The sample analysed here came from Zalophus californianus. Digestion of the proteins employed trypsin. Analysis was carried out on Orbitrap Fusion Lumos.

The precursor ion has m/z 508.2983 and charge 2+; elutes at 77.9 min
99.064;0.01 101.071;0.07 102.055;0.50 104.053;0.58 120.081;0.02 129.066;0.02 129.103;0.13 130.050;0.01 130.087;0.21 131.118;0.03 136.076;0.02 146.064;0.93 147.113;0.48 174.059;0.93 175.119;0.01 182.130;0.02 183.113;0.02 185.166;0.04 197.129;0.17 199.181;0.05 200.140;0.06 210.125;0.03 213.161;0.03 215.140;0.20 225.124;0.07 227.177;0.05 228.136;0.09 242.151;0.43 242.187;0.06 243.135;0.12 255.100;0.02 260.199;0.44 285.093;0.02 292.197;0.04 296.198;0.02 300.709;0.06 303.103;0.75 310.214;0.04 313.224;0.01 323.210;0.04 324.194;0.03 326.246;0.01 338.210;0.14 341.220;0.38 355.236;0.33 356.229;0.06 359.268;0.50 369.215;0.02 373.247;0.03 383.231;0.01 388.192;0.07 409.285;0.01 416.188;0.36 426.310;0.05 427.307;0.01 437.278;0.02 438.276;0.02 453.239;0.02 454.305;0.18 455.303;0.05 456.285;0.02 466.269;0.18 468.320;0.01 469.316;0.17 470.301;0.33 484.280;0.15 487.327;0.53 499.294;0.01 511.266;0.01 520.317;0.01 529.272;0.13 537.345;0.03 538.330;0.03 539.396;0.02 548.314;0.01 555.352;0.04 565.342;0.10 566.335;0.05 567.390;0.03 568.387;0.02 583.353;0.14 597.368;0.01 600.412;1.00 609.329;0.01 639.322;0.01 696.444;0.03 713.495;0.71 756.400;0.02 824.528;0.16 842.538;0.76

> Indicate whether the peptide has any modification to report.
Yes, it has acetylation on the N-terminus.

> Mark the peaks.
{"y5": 600.412, "a1": 146.064, "b1": 174.059, "y7": 842.538, "b2": 303.103, "y6": 713.495, "immonium M": 104.053, "y4": 487.327, "immonium E": 102.055, "y3": 359.268, "y1": 147.113, "y2": 260.199, "internal-LQ": 242.151, "internal-LQV": 341.220, "b3": 416.188, "internal-LLQ": 355.236, "y4-NH3": 470.301, "y1-NH3": 130.087, "internal-EL-CO": 215.140, "internal-LLQV": 454.305, "y4-H2O": 469.316, "y7-H2O": 824.528, "internal-ELLQ": 484.280, "y1-H2O": 129.103, "b4": 529.272, "internal-EL": 243.135, "internal-QV": 228.136, "immonium Q": 101.071, "a3": 388.192, "internal-EL-H2O": 225.124, "internal-QV-CO": 200.140, "y2-H2O": 242.187, "y5 2+": 300.709, "internal-LL": 227.177, "internal-LL-CO": 199.181, "internal-VL-CO": 185.166, "y5-NH3 2+": 292.197, "internal-VL": 213.161, "b6": 756.400, "b2-H2O": 285.093, "precursor-H2O 2+": 499.294, "b5-H2O": 639.322, "b4-H2O": 511.266}

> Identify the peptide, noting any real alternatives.
#1 (ac)-MELLQVLK 99%

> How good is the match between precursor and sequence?
Using the theoretical m/z of 508.2965, one obtains an error of +3.6 ppm.

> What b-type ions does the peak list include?
b1, b2, b3, b4 and b6.

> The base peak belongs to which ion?
The identity of the m/z 600.412 peak is y5: the last 5 residues (LQVLK), charge 1+.